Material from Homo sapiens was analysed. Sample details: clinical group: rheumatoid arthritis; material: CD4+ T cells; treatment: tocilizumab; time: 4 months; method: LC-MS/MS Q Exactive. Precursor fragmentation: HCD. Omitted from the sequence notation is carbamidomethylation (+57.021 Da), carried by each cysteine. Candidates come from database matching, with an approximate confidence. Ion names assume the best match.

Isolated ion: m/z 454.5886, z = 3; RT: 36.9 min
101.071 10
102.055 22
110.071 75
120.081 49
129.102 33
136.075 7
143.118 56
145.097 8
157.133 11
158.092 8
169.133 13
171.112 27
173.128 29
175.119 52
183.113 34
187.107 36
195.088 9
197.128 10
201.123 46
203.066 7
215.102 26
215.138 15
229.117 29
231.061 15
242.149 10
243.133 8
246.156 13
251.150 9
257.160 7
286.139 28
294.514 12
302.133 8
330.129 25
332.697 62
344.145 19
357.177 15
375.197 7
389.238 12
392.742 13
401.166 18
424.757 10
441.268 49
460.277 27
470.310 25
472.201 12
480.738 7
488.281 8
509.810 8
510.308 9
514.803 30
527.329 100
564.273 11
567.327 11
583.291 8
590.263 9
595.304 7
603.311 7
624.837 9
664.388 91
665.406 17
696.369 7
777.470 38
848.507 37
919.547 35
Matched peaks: imm. H at 110.071; internal VA-28 at 143.118; y1-17 at 158.092; internal PV-28 at 169.133; internal VA at 171.112; y1 at 175.119; internal DV-28 at 187.107; internal HG at 195.088; internal PV at 197.128; a2 at 201.123; internal DD-28 at 203.066; internal DV at 215.102; b2 at 229.117; internal DD at 231.061; internal VAA at 242.149; internal LH at 251.150; y2-17 at 257.160; internal DVA at 286.139; internal DDV at 330.129; y6^2 at 332.697; b3 at 344.145; internal DVAA at 357.177; y7^2 at 389.238; internal DDVA at 401.166; y8^2 at 424.757; y9^2 at 460.277; y4 at 470.310; y10^2 at 509.810; y5-17 at 510.308; y5 at 527.329; y11^2 at 567.327; y12^2 at 624.837; y6 at 664.388; y7 at 777.470; y8 at 848.507; y9 at 919.547
Candidates, best first:
1. LDDVAALHGPVVR (prob. 99%)
Mods: none; Elemental formula: C60H100N18O18; Error: -1.7 ppm; Intensity explained: 69%; Backbone bonds with an ion: 10 of 12; Protein's organism: Homo sapiens; Measured neutral mass: 1360.744 Da; Residues whose order the peaks leave open: P10-V12